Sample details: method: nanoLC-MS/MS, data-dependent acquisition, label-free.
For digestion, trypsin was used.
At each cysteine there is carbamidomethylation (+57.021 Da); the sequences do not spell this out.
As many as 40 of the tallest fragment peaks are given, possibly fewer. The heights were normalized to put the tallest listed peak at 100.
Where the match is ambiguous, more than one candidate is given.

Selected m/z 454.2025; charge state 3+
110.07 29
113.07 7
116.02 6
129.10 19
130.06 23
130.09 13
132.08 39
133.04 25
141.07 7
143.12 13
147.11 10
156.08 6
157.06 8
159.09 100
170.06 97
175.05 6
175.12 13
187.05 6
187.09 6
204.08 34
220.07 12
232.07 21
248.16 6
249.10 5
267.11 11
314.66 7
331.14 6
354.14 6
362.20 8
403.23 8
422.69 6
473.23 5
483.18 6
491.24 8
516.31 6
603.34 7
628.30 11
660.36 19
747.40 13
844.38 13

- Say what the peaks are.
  {"immonium W": 159.09, "immonium H": 110.07, "immonium C(cam)": 133.04, "y1-H2O": 129.10, "y7": 844.38, "y1-NH3": 130.09, "y5": 628.30, "y1": 147.11, "y4": 491.24, "y3": 362.20, "y5(2+)": 314.66, "y7(2+)": 422.69, "internal-CAV": 331.14, "internal-SEH": 354.14, "internal-SEHE": 483.18, "y2": 248.16, "y4-H2O": 473.23}

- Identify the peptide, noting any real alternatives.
  1. WCAVSEHENTK [99%]

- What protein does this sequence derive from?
  Serotransferrin (Tf, P12346), residues 27 to 37 (other genes whose proteins hold it: 1).